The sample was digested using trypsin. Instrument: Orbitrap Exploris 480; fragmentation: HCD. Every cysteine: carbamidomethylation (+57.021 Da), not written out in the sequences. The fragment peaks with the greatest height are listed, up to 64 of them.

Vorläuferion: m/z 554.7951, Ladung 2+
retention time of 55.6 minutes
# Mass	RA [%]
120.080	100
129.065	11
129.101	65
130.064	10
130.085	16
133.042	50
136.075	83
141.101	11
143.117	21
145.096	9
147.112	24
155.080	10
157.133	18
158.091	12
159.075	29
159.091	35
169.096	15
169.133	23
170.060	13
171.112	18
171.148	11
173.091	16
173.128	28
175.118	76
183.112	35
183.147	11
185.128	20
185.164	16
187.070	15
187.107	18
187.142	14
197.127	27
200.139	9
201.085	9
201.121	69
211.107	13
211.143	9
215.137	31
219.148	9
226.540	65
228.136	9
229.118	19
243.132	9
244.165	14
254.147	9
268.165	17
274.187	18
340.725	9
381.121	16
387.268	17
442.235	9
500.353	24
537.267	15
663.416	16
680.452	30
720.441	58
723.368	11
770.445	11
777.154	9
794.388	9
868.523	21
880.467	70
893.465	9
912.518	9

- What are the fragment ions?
  y1 +R = 175.12, y2 +V = 274.19, y3 +L = 387.27, y4 +L = 500.35, y5 +Y = 663.42, y6 +G = 720.44, y7 +C = 880.47, b2 +EV = 229.12, y1-NH3 = 158.09, b2-H2O = 211.11, a2 = 201.12, int CGY = 381.12, imm. C(cam) = 133.04, imm. Y = 136.08

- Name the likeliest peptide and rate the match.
  EVCGYLLVR
Assignment confidence: high, 99%

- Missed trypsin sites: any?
  Zero.

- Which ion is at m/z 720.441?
  m/z 720.441 corresponds to y6, i.e. the last 6 residues (GYLLVR), charge 1+.

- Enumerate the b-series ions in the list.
  b2.

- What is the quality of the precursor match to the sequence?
  m/z (calc) = 554.7946; error = +0.9 ppm.